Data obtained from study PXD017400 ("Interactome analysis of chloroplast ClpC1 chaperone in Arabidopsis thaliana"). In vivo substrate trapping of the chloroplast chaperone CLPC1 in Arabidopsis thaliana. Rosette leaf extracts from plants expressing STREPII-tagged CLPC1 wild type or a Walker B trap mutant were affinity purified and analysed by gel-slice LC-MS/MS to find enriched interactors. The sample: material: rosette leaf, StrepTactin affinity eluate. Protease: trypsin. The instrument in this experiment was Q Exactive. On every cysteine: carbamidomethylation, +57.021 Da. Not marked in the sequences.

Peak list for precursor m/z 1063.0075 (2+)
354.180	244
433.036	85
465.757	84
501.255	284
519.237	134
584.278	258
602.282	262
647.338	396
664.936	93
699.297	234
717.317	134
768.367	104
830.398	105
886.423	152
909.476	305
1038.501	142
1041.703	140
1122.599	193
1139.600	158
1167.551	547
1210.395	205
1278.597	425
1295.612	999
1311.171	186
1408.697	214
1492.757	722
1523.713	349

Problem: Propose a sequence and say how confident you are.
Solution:
* [Gln->pyro-Glu]-QLEFTDIQEEYVKDEQK | 99%

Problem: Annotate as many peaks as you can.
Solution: 519.237 y4, 647.338 y5, 909.476 y7, 1038.501 y8, 1167.551 y9, 584.278 y9^2, 1295.612 y10, 1408.697 y11, 1523.713 y12, 886.423 y14^2, 602.282 b5, 717.317 b6, 830.398 b7, 1278.597 y10-17, 699.297 b6-18

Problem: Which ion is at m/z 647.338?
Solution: That's y5 at m/z 647.338, in other words the last 5 residues (KDEQK), charge 1+.

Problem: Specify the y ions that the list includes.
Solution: y4, y5, y7, y8, y9, y10, y11, y12 and y14.

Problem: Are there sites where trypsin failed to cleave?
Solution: 1 missed, following K13.